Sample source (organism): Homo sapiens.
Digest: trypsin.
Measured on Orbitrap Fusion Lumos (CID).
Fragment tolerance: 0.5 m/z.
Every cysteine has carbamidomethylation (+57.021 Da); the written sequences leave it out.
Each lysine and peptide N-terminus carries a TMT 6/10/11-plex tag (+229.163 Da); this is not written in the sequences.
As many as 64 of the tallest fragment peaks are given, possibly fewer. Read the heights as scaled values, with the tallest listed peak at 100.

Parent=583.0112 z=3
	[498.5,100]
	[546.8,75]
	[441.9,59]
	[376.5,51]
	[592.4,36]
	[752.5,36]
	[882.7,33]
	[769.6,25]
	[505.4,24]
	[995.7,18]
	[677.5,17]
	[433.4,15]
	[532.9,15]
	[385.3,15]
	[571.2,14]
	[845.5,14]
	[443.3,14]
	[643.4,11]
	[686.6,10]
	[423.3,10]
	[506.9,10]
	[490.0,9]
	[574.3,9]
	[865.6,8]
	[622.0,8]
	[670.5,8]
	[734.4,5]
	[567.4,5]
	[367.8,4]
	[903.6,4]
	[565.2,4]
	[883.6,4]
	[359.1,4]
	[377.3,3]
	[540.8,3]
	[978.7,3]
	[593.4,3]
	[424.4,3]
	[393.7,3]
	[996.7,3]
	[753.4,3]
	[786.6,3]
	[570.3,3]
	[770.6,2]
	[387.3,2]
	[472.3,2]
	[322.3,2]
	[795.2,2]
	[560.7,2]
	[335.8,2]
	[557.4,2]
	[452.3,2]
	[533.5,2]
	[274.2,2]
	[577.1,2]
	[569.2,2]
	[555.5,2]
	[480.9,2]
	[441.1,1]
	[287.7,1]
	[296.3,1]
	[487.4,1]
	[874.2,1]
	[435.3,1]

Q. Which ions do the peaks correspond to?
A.
ion	m/z
y2+	505.4
y3+	592.4
y4+	752.5
y5+	865.6
y6+	978.7
y6++	490.0
b2+	443.3
b3+	557.4
b4+	670.5
b5+	769.6
b5++	385.3
b6+	882.7
b6++	441.9
b7+	995.7
b7++	498.5
b9++	622.0
b10++	686.6
y4-H2O+	734.4
b10-H2O++	677.5
y1+ or b5-H2O++	376.5
y3+ 13C	593.4
y4+ 13C	753.4
b5+ 13C	770.6
b6+ 13C	883.6
b7+ 13C	996.7

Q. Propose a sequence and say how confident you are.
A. NVNLVLLCSEK [firm, 99%]

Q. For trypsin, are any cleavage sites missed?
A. No missed cleavages.